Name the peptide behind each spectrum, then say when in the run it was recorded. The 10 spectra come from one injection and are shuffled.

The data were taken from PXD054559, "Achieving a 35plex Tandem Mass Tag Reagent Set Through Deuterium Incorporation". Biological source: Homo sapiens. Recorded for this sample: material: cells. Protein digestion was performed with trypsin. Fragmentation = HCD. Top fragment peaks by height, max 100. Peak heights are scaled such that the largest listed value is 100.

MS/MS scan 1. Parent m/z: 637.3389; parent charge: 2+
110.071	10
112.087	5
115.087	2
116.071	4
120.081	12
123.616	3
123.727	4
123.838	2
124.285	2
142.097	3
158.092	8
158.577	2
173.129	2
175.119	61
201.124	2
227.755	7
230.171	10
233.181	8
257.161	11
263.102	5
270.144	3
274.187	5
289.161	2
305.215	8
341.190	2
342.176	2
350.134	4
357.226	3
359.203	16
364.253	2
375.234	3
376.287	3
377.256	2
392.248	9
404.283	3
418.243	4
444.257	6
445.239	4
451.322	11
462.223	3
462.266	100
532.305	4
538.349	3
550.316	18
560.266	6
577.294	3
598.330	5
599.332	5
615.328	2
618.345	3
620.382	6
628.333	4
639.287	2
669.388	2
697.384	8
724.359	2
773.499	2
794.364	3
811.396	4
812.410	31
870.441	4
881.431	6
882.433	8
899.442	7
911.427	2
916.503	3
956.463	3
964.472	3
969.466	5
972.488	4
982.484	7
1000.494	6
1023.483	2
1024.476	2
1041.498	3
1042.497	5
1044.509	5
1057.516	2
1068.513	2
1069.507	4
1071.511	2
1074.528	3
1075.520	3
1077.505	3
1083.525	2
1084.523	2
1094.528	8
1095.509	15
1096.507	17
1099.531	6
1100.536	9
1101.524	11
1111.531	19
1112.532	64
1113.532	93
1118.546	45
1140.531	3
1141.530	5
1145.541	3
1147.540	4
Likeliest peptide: (+304.21)-SASFDSTVR
Assignment confidence: 99%
Ion assignments: y1 = 175.119 | y2 = 274.187 | y3 = 375.234 | y4 = 462.266 | y5 = 577.294 | y6 = 724.359 | y7 = 811.396 | y8 = 882.433 | b1 = 392.248 | b3 = 550.316 | b4 = 697.384 | b5 = 812.410 | b6 = 899.442 | b7 = 1000.494 | y1-17 = 158.092 | y2-17 = 257.161 | y3-18 = 357.226 | y4-18 = 444.257 | y4-17 = 445.239 | y5-17 = 560.266 | y7-17 = 794.364 | b3-18 = 532.305 | b6-18 = 881.431 | b7-18 = 982.484 | a1 = 364.253 | a4 = 669.388 | parent-18^2 = 628.333 | int(SFD) = 350.134 | immonium R-17 = 112.087 | immonium F = 120.081 | whole tag = 305.215
Retention time: 18.6 min

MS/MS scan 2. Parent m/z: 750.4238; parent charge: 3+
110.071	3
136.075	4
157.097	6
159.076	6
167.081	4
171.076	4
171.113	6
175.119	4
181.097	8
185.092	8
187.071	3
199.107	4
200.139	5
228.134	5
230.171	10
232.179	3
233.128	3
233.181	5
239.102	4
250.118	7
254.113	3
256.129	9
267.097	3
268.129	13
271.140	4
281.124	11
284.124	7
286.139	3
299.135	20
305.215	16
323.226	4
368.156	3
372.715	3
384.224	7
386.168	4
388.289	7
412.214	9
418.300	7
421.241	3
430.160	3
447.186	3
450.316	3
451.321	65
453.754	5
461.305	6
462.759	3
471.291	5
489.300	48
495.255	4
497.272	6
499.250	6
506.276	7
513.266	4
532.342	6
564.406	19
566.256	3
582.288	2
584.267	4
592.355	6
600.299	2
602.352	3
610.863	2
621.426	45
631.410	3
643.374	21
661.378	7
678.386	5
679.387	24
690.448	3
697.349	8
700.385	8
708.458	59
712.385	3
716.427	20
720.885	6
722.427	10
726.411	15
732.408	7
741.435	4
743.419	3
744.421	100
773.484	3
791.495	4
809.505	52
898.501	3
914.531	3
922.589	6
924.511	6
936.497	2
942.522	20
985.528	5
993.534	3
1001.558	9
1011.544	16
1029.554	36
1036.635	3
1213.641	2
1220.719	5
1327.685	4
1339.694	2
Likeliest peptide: (+304.21)-PSPGTPTSPSNLTSGLK(+304.21)
Assignment confidence: 99%
Ion assignments: y1 = 451.321 | y2 = 564.406 | y3 = 621.426 | y4 = 708.458 | y5 = 809.505 | y6 = 922.589 | y7 = 1036.635 | y9 = 1220.719 | y9^2 = 610.863 | y16^2 = 924.511 | b2 = 489.300 | b4 = 643.374 | b5 = 744.421 | b7 = 942.522 | b8 = 1029.554 | b10 = 1213.641 | b11 = 1327.685 | y4-18 = 690.448 | y5-18 = 791.495 | y9-17^2 = 602.352 | b2-18 = 471.291 | b5-18 = 726.411 | b8-18 = 1011.544 | a2 = 461.305 | a5 = 716.427 | a7 = 914.531 | a8 = 1001.558 | int(SP-28) = 157.097 | int(GT) = 159.076 | int(SP-18) = 167.081 | int(GL) = 171.113 | int(TP-18) = 181.097 | int(SP) = 185.092 | int(TP) = 199.107 | int(NL-28) = 200.139 | int(NL) = 228.134 | int(PGT) = 256.129 | int(PTS-18) = 268.129 | int(PSN-18) = 281.124 | int(PTS) = 286.139 | int(PSN) = 299.135 | int(SPSN) = 386.168 | int(PSNLT) = 513.266 | int(PTSPSN) = 584.267 | int(PSNLTS) = 600.299 | whole tag = 305.215
Retention time: 51.8 min

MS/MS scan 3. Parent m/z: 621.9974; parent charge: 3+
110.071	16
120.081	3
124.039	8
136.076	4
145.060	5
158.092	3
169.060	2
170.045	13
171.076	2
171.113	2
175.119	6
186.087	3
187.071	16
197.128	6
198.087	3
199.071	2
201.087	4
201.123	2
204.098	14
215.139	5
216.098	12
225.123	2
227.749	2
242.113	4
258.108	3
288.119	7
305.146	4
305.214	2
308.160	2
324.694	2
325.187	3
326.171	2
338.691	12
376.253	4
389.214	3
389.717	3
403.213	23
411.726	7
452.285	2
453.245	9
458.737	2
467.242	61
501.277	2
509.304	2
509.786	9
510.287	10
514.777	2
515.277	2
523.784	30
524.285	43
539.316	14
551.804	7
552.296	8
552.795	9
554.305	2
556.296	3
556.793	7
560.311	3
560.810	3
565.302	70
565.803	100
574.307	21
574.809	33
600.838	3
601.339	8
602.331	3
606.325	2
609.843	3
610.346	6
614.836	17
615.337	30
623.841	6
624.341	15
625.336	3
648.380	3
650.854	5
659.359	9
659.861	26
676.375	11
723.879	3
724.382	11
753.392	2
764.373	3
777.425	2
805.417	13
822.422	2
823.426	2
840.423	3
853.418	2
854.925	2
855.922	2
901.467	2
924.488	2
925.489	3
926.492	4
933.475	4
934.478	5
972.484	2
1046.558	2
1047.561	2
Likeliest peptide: (+304.21)-AYHEQLTVAEITNA
Assignment confidence: 99%
Ion assignments: y2 = 204.098 | y3 = 305.146 | b1 = 376.253 | b2 = 539.316 | b3 = 676.375 | b3^2 = 338.691 | b4 = 805.417 | b4^2 = 403.213 | b5 = 933.475 | b5^2 = 467.242 | b6 = 1046.558 | b6^2 = 523.784 | b7^2 = 574.307 | b8^2 = 623.841 | b9^2 = 659.359 | b10^2 = 723.879 | y2-18 = 186.087 | y2-17 = 187.071 | y3-17 = 288.119 | b6-18^2 = 514.777 | b7-18^2 = 565.302 | b8-18^2 = 614.836 | a3 = 648.380 | a4 = 777.425 | int(VA) = 171.113 | int(LT-18) = 197.128 | int(TN-18) = 198.087 | int(AE) = 201.087 | int(TV) = 201.123 | int(LT) = 215.139 | int(TN) = 216.098 | int(EQ) = 258.108 | immonium H = 110.071 | immonium Y = 136.076 | whole tag = 305.214 | b6-18^2 isotope = 515.277 | b5 isotope = 934.478
Retention time: 51.1 min

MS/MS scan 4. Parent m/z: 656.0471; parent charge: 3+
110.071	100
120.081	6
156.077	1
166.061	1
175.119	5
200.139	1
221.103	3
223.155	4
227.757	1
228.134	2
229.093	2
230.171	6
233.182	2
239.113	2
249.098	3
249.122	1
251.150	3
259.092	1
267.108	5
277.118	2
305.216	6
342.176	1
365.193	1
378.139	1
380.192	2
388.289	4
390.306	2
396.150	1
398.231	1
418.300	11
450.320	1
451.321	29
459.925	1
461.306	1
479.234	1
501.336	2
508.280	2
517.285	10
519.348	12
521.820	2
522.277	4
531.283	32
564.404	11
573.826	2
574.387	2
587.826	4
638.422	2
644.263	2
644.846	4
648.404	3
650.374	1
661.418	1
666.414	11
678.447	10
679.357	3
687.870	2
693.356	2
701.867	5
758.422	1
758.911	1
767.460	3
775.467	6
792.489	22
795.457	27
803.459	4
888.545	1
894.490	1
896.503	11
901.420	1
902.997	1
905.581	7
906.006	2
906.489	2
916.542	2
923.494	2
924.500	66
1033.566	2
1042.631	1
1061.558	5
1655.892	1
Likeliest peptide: (+304.21)-LTFEEHINNIK(+304.21)
Assignment confidence: 99%
Ion assignments: y1 = 451.321 | y2 = 564.404 | y3 = 678.447 | y4 = 792.489 | y5 = 905.581 | y6 = 1042.631 | y6^2 = 521.820 | b1 = 418.300 | b2 = 519.348 | b3 = 666.414 | b4 = 795.457 | b5 = 924.500 | b6 = 1061.558 | b6^2 = 531.283 | b7^2 = 587.826 | b8^2 = 644.846 | b9^2 = 701.867 | y3-17 = 661.418 | y4-17 = 775.467 | y5-17 = 888.545 | b2-18 = 501.336 | b3-18 = 648.404 | b5-18 = 906.489 | b6-18^2 = 522.277 | b9-17^2 = 693.356 | a1 = 390.306 | a3 = 638.422 | a4 = 767.460 | a5 = 896.503 | a6 = 1033.566 | parent-17^3 = 650.374 | int(IN-28) = 200.139 | int(HI-28) = 223.155 | int(IN) = 228.134 | int(NN) = 229.093 | int(EH-28) = 239.113 | int(EH-18) = 249.098 | int(TF) = 249.122 | int(HI) = 251.150 | int(EE) = 259.092 | int(EH) = 267.108 | int(FE) = 277.118 | int(INN) = 342.176 | int(HIN) = 365.193 | int(EEH-18) = 378.139 | int(EHI) = 380.192 | int(EEH) = 396.150 | int(HINN) = 479.234 | immonium H = 110.071 | immonium F = 120.081 | whole tag = 305.216
Retention time: 54.9 min

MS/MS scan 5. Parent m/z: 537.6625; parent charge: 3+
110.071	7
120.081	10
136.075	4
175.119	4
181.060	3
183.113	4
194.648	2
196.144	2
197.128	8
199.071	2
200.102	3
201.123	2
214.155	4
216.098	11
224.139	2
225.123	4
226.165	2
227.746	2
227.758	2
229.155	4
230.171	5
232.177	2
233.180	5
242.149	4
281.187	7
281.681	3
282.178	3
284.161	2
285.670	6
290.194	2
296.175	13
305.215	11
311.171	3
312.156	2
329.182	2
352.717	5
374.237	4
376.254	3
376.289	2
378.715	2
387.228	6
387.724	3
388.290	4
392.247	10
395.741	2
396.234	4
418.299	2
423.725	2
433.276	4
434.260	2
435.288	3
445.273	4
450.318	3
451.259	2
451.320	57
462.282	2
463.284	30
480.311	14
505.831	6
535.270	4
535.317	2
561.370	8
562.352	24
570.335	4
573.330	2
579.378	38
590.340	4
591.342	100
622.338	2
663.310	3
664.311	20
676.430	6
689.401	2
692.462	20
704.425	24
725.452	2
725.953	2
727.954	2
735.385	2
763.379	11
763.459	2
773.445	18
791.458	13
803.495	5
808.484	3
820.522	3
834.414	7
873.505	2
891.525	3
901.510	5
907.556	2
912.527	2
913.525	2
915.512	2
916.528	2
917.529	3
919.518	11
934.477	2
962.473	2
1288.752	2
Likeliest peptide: (+304.21)-SAQLSQLQK(+304.21)
Assignment confidence: 99%
Ion assignments: y1 = 451.320 | y1^2 = 226.165 | y2 = 579.378 | y2^2 = 290.194 | y3 = 692.462 | y4 = 820.522 | y5 = 907.556 | b1 = 392.247 | b2 = 463.284 | b3 = 591.342 | b4 = 704.425 | b5 = 791.458 | b6 = 919.518 | y2-18 = 561.370 | y2-17 = 562.352 | y2-17^2 = 281.681 | y4-17 = 803.495 | b2-18 = 445.273 | b3-18 = 573.330 | b5-18 = 773.445 | b6-18 = 901.510 | a2 = 435.288 | a4 = 676.430 | a5 = 763.459 | a6 = 891.525 | int(LS-18) = 183.113 | int(AQ) = 200.102 | int(LS) = 201.123 | int(QL-28) = 214.155 | int(SQ) = 216.098 | int(QL) = 242.149 | int(QLS-18) = 311.171 | int(QLS) = 329.182 | whole tag = 305.215
Retention time: 34.8 min

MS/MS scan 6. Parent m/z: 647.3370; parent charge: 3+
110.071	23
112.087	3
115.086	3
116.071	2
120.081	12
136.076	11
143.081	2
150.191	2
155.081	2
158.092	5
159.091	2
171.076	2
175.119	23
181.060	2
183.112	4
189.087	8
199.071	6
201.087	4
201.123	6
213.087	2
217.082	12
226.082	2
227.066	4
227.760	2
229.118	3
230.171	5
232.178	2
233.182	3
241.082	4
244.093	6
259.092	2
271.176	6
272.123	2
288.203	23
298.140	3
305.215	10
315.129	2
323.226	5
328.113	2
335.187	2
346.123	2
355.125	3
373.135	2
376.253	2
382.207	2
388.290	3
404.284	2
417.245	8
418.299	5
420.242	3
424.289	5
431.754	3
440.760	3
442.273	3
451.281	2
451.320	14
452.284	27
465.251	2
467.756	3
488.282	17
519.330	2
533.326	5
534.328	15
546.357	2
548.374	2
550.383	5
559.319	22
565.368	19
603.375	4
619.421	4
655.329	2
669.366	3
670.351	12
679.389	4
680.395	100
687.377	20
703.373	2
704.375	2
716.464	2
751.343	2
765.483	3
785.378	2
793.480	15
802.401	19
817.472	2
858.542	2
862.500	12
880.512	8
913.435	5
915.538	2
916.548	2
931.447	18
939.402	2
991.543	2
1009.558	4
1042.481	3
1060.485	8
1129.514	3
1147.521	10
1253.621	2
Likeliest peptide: (+304.21)-FIDISEEDQAAELR
Assignment confidence: 99%
Ion assignments: y1 = 175.119 | y2 = 288.203 | y3 = 417.245 | y4 = 488.282 | y5 = 559.319 | y6 = 687.377 | y7 = 802.401 | y8 = 931.447 | y9 = 1060.485 | y10 = 1147.521 | b1 = 452.284 | b2 = 565.368 | b3 = 680.395 | b4 = 793.480 | b5 = 880.512 | b6 = 1009.558 | b8 = 1253.621 | y1-17 = 158.092 | y2-17 = 271.176 | y6-18 = 669.366 | y6-17 = 670.351 | y6-18^2 = 335.187 | y7-17 = 785.378 | y8-18 = 913.435 | y9-18 = 1042.481 | y10-18 = 1129.514 | b5-18 = 862.500 | b6-18 = 991.543 | a1 = 424.289 | a4 = 765.483 | int(AA-28) = 115.086 | int(AA) = 143.081 | int(IS-18) = 183.112 | int(SE-28) = 189.087 | int(SE-18) = 199.071 | int(AE) = 201.087 | int(IS) = 201.123 | int(SE) = 217.082 | int(ID) = 229.118 | int(EE-18) = 241.082 | int(DQ) = 244.093 | int(EE) = 259.092 | int(AAE) = 272.123 | int(DQA) = 315.129 | int(SEE-18) = 328.113 | int(SEE) = 346.123 | int(EDQ-18) = 355.125 | int(EDQ) = 373.135 | immonium R-17 = 112.087 | immonium F = 120.081 | whole tag = 305.215
Retention time: 65.9 min

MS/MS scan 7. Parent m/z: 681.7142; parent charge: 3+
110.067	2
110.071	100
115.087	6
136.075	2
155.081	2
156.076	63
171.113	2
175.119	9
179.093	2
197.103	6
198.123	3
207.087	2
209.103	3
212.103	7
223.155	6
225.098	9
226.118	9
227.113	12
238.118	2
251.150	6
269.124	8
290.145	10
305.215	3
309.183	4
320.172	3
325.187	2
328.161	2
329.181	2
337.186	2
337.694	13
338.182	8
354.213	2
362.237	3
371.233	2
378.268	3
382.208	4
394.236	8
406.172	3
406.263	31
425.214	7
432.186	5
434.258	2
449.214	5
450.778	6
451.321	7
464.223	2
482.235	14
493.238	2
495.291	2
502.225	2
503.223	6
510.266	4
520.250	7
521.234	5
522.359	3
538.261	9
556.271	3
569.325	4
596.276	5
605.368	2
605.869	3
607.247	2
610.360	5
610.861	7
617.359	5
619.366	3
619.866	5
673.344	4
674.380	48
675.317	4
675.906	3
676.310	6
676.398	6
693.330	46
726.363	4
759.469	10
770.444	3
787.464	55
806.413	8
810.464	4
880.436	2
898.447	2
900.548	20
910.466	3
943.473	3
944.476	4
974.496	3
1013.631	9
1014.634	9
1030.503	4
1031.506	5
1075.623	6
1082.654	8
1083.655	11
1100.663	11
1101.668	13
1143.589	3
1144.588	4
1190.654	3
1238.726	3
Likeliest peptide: (+304.21)-TPNGLILSHLPNGPTAH
Assignment confidence: 99%
Ion assignments: y1 = 156.076 | y2 = 227.113 | y3 = 328.161 | y4 = 425.214 | y5 = 482.235 | y6 = 596.276 | y7 = 693.330 | y8 = 806.413 | y9 = 943.473 | y10 = 1030.503 | y11 = 1143.589 | b1 = 406.263 | b3 = 617.359 | b4 = 674.380 | b5 = 787.464 | b6 = 900.548 | b7 = 1013.631 | b8 = 1100.663 | b9^2 = 619.366 | b10^2 = 675.906 | y2-18 = 209.103 | y5-18 = 464.223 | y7-18 = 675.317 | y7-17 = 676.310 | b5-17 = 770.444 | b8-18 = 1082.654 | b9-18^2 = 610.360 | a1 = 378.268 | a5 = 759.469 | int(GP) = 155.081 | int(GL) = 171.113 | int(SH-28) = 197.103 | int(SH-18) = 207.087 | int(PN) = 212.103 | int(HL-28) = 223.155 | int(SH) = 225.098 | int(HL) = 251.150 | int(PNG) = 269.124 | int(LSH-18) = 320.172 | int(LPN) = 325.187 | int(LSH) = 338.182 | int(PNGL) = 382.208 | int(PNGLI) = 495.291 | int(PNGPTA) = 538.261 | immonium H = 110.071 | whole tag = 305.215 | b9-18^2 isotope = 610.861 | b9^2 isotope = 619.866 | y9 isotope = 944.476 | b7 isotope = 1014.634 | b8-18 isotope = 1083.655 | b8 isotope = 1101.668 | y11 isotope = 1144.588
Retention time: 56.2 min

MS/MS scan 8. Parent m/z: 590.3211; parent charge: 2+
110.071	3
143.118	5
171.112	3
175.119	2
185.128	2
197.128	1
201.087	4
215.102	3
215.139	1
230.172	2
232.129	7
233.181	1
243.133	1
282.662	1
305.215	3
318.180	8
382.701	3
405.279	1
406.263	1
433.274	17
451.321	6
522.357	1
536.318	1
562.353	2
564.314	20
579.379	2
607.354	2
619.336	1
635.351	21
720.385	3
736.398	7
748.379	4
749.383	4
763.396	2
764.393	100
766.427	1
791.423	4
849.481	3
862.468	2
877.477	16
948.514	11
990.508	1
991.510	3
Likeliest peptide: (+304.21)-QMAEIAVN
Assignment confidence: 99%
Ion assignments: y2 = 232.129 | b1 = 433.274 | b2 = 564.314 | b3 = 635.351 | b4 = 764.393 | b5 = 877.477 | b6 = 948.514 | y2-17 = 215.102 | a1 = 405.279 | a2 = 536.318 | a3 = 607.354 | a4 = 736.398 | a5 = 849.481 | int(AV-28) = 143.118 | int(AV) = 171.112 | int(IA) = 185.128 | int(AE) = 201.087 | int(EI-28) = 215.139 | int(EI) = 243.133 | whole tag = 305.215
Retention time: 39.9 min

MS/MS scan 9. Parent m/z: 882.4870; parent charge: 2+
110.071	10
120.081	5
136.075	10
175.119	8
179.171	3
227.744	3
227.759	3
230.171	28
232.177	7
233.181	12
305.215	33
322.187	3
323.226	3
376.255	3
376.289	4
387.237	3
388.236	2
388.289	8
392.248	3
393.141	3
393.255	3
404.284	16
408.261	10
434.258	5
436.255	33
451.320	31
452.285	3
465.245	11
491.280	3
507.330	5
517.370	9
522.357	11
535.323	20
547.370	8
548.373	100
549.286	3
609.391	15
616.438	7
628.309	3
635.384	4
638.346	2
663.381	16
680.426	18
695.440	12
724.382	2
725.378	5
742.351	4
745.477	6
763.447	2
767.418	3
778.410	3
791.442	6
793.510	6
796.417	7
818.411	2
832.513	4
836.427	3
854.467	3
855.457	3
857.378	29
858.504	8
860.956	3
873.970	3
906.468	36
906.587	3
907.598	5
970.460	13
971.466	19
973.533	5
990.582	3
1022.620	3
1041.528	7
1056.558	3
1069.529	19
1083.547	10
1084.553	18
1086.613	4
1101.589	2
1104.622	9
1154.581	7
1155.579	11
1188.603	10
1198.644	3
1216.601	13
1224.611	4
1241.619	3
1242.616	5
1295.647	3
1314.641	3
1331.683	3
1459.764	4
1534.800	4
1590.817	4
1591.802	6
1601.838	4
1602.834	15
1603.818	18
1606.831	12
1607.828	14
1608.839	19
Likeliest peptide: (+304.21)-MVQQDYFPK(+304.21)
Assignment confidence: 99%
Ion assignments: y1 = 451.320 | y2 = 548.373 | y3 = 695.440 | y4 = 858.504 | y5 = 973.533 | y6 = 1101.589 | b1 = 436.255 | b2 = 535.323 | b3 = 663.381 | b4 = 791.442 | b5 = 906.468 | b6 = 1069.529 | b7 = 1216.601 | b8-18 = 1295.647 | a1 = 408.261 | a2 = 507.330 | a3 = 635.384 | a4 = 763.447 | a7 = 1188.603 | parent-17^2 = 873.970 | immonium F = 120.081 | immonium Y = 136.075 | whole tag = 305.215
Retention time: 53.7 min

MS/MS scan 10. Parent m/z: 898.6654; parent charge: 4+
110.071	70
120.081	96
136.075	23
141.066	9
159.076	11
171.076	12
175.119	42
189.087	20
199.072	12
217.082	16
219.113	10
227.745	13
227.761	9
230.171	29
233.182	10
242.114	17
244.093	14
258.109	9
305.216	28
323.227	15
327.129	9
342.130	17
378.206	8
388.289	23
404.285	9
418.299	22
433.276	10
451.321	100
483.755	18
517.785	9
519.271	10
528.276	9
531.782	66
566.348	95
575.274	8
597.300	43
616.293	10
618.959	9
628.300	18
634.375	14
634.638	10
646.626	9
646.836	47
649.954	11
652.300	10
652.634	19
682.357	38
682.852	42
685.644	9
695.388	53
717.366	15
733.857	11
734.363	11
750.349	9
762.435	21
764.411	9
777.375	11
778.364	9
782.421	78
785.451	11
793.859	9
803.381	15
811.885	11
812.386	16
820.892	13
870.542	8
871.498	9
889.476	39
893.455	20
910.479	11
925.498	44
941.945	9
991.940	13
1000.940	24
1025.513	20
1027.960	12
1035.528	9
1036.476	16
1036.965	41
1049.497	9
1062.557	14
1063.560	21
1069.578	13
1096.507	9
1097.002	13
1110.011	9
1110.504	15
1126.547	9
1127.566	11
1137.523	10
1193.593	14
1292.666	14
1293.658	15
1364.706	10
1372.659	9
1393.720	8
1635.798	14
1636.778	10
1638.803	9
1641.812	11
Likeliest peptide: (+304.21)-LSESGFHMVACSSTGTCAFASSTDQSEDK(+304.21)
Assignment confidence: 99%
Ion assignments: y1 = 451.321 | y2 = 566.348 | y3 = 695.388 | y4 = 782.421 | y5 = 910.479 | y6 = 1025.513 | y7 = 1126.547 | b1 = 418.299 | b3 = 634.375 | b6 = 925.498 | b7 = 1062.557 | b7^2 = 531.782 | b8 = 1193.593 | b8^2 = 597.300 | b9 = 1292.666 | b9^2 = 646.836 | b10^2 = 682.357 | b11^2 = 733.857 | b12^2 = 777.375 | b13^2 = 820.892 | y4-18 = 764.411 | y5-17 = 893.455 | b13-18^2 = 811.885 | b20-18^2 = 1137.523 | int(TG-18) = 141.066 | int(TG) = 159.076 | int(ST-18) = 171.076 | int(ST) = 189.087 | int(SE-18) = 199.072 | int(SE) = 217.082 | int(AF) = 219.113 | int(DQ) = 244.093 | immonium H = 110.071 | immonium F = 120.081 | whole tag = 305.216 | b10^2 isotope = 682.852 | b11^2 isotope = 734.363 | b13-18^2 isotope = 812.386
Retention time: 69.4 min